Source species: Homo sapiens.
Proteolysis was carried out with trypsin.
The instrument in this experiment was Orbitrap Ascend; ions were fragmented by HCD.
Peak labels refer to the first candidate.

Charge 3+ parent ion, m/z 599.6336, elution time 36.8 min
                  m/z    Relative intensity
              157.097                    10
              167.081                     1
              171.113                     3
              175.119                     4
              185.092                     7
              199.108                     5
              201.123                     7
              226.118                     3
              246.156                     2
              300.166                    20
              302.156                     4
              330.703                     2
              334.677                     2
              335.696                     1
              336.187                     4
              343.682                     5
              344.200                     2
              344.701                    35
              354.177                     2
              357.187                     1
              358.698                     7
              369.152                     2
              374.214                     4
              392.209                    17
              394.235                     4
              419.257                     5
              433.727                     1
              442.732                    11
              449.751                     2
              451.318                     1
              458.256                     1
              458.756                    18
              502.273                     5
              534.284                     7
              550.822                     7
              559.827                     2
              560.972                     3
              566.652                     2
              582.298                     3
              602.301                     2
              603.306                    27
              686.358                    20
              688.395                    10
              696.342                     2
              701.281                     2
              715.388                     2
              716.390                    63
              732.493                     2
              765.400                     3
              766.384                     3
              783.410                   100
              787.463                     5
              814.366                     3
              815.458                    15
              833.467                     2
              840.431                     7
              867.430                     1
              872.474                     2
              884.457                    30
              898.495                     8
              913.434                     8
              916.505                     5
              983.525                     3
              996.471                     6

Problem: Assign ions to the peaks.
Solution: 175.119 y1 | 246.156 y2 | 374.214 y3 | 502.273 y4 | 300.166 y5(2+) | 686.358 y6 | 343.682 y6(2+) | 783.410 y7 | 392.209 y7(2+) | 884.457 y8 | 442.732 y8(2+) | 983.525 y9 | 419.257 b1 | 534.284 b2 | 701.281 b3 | 814.366 b4 | 913.434 b5 | 357.187 y3-17 | 582.298 y5-17 | 334.677 y6-18(2+) | 765.400 y7-18 | 766.384 y7-17 | 867.430 y8-17 | 433.727 y8-18(2+) | 603.306 b3-98 | 716.390 b4-98 | 815.458 b5-98 | 916.505 b6-98 | 996.471 b6-18 | 157.097 int PS-28 | 167.081 int PS-18 | 171.113 int TP-28 | 185.092 int PS | 199.108 int TP | 201.123 int VT | 226.118 int PQ | 354.177 int PQQ

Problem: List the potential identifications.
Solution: {"[+304.2071]-NDS[+79.9663]LVTPSPQQAR": "99%"}

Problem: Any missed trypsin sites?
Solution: Missed sites: 0.

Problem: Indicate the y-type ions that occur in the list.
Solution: y1, y2, y3, y4, y5, y6, y7, y8 and y9.

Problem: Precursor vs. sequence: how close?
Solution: The calculated m/z comes out at 599.6336, for an error of 0.0 ppm.

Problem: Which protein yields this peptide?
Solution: Isoform 2 of Mitochondrial fission factor (MFF, Q9GZY8-2), residues 144 to 156.